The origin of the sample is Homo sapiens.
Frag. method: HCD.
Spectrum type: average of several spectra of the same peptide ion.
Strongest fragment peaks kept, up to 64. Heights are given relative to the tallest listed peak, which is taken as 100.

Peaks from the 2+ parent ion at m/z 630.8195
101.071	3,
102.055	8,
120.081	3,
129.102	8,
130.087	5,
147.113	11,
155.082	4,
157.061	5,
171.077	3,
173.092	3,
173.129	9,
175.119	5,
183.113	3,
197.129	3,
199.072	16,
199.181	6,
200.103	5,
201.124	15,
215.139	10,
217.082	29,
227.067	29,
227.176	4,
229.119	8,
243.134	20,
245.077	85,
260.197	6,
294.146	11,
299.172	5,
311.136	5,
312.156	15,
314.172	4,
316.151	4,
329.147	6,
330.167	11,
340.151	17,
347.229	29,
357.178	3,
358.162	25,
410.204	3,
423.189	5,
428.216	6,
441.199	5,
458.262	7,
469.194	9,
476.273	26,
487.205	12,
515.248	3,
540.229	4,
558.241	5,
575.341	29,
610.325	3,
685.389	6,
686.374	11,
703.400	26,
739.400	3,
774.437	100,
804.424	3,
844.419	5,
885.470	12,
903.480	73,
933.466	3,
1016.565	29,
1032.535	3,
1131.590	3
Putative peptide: [+42.0106]-SDLEAQVESLK
Confidence: near certain
Other candidates: none in contention
Modifications: acetylation on the N-terminus | Chemical formula: C53H89N13O22 | Calculated monoisotopic mass: 1259.6245 Da | Matched intensity: 86% | Residues whose order the peaks leave open: none
Annotation:
m/z 774.437: y7
m/z 245.077: b2
m/z 903.480: y8
m/z 347.229: y3
m/z 227.067: b2-H2O
m/z 575.341: y5
m/z 1016.565: y9
m/z 217.082: a2
m/z 476.273: y4
m/z 703.400: y6
m/z 358.162: b3
m/z 243.134: int. LE
m/z 340.151: b3-H2O
m/z 201.124: int. SL
m/z 885.470: y8-H2O
m/z 487.205: b4
m/z 147.113: y1
m/z 330.167: a3
m/z 686.374: y6-NH3
m/z 215.139: int. LE-CO
m/z 469.194: b4-H2O
m/z 173.129: int. SL-CO
m/z 102.055: a1
m/z 129.102: y1-H2O
m/z 229.119: int. DL
m/z 458.262: y4-H2O
m/z 685.389: y6-H2O
m/z 428.216: int. EAQV
m/z 329.147: int. EAQ
m/z 260.197: y2
m/z 200.103: int. AQ
m/z 311.136: int. EAQ-H2O
m/z 130.087: y1-NH3
m/z 558.241: b5
m/z 299.172: int. AQV
m/z 314.172: int. LEA
m/z 540.229: b5-H2O
m/z 316.151: int. VES
m/z 183.113: int. SL-H2O
m/z 101.071: imm Q
m/z 357.178: int. QVE
m/z 1131.590: y10